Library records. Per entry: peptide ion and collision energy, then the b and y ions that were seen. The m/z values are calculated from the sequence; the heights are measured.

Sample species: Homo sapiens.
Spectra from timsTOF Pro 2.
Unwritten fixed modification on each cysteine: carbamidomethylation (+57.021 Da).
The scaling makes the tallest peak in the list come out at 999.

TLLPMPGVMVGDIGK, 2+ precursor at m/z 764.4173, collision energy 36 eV
215.139 999 b2
317.218 209 y3
328.223 315 b3
425.276 329 b4
489.267 44 y5
556.316 266 b5
588.335 120 y6
653.369 44 b6
710.391 89 b7
719.376 333 y7
809.459 49 b8
818.444 355 y8
875.466 191 y9
940.499 333 b9
972.518 524 y10
1096.589 195 b11
1103.559 115 y11
1200.612 338 y12

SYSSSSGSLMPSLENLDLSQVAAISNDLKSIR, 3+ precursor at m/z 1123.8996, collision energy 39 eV
599.231 999 b6
743.284 599 b8
856.368 494 b9
932.516 517 y8
987.409 329 b10
1084.462 482 b11
1192.145 881 y22^2
1286.743 294 y12
1386.234 694 y26^2
1473.266 317 y28^2

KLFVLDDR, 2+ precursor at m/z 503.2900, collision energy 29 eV
290.146 302 y2
389.255 151 b3
405.173 68 y3
488.323 155 b4
518.257 138 y4
601.407 33 b5
617.325 430 y5
716.434 127 b6
764.394 999 y6
831.461 46 b7
877.478 324 y7

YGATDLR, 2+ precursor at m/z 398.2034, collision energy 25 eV
221.092 70 b2
288.203 346 y2
292.129 108 b3
403.230 99 y3
504.278 154 y4
575.315 465 y5
632.336 999 y6

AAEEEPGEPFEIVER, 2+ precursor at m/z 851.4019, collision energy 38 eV
272.124 99 b3
304.162 66 y2
401.167 506 b4
403.230 88 y3
516.314 169 y4
530.209 999 b5
627.262 203 b6
645.357 117 y5
684.284 80 b7
792.425 83 y6
813.326 388 b8
889.478 576 y7
1018.520 75 y8
1057.447 32 b10
1075.542 75 y9
1172.595 800 y10
1186.490 109 b11
1299.574 34 b12
1301.637 120 y11
1398.642 37 b13
1430.680 18 y12

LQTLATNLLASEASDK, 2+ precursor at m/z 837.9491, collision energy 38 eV
242.150 902 b2
343.198 264 b3
349.172 562 y3
420.209 569 y4
456.282 465 b4
527.319 444 b5
549.251 569 y5
636.284 402 y6
707.321 999 y7
742.409 264 b7
820.405 368 y8
855.493 409 b8
933.489 347 y9
968.578 354 b9
1039.615 76 b10
1047.532 416 y10
1148.579 943 y11
1219.616 742 y12
1332.701 153 y13
1433.748 201 y14

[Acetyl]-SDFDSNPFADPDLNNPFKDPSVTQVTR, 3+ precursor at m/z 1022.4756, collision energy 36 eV
245.077 435 b2
392.145 483 b3
444.251 637 y8^2
507.172 790 b4
594.204 814 b5
604.341 314 y5
687.872 862 y12^2
708.247 660 b6
790.442 443 y7
801.915 435 y14^2
805.300 322 b7
858.457 81 y15^2
887.495 516 y8
952.368 97 b8
964.497 774 y17^2
1002.521 218 y9
1022.011 637 y18^2
1023.405 451 b9
1032.453 693 b18^2
1057.529 644 y19^2
1089.966 580 b19^2
1131.063 169 y20^2
1138.432 588 b10
1179.590 999 y21^2
1236.611 508 y22^2
1280.127 210 y23^2
1337.641 161 y24^2
1411.175 298 y25^2
1577.639 467 b14

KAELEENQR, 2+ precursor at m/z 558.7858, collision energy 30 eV
417.220 829 y3
442.266 539 b4
546.263 999 y4
571.309 390 b5
675.306 649 y5
788.390 320 y6
917.432 529 y7
942.453 350 b8
988.469 929 y8